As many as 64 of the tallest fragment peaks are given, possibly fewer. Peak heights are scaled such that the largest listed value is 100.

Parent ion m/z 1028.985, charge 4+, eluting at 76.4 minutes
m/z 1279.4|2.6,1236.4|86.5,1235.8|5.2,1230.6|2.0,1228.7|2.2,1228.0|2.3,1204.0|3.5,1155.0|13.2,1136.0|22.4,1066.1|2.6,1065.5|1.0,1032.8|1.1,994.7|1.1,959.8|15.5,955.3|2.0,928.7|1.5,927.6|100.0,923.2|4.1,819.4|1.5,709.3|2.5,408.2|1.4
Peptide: DYEPFGPLVNSEFYPGWLDHWGYPHSTVNLDVFSK
Confidence: high, 90%
Chemical formula: C196H262N44O55
Explained intensity: 55%
Cleavages seen: 6 of 34
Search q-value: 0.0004
Measured neutral mass: 4111.911 Da
Order taken from the database: D1-Y2, P7-Y14, P15-K35
Peak labels: b3 (408.2), b6 (709.3), y24-H2O^3 or y24-NH3^3 (959.8), b29^3 or y29^3 (1136.0), y30^3 (1155.0), y31^3 (1204.0), y21^2 (1228.0), y32^3 (1236.4), y33^3 (1279.4)

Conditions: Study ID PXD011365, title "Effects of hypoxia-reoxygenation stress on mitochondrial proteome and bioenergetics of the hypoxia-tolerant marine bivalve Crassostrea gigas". The sample was prepared from Magallana gigas. Sample conditions: material: gill mitochondria. Digestion enzyme: trypsin. Fragmentation: CID. Fragment tolerance: 0.5 m/z.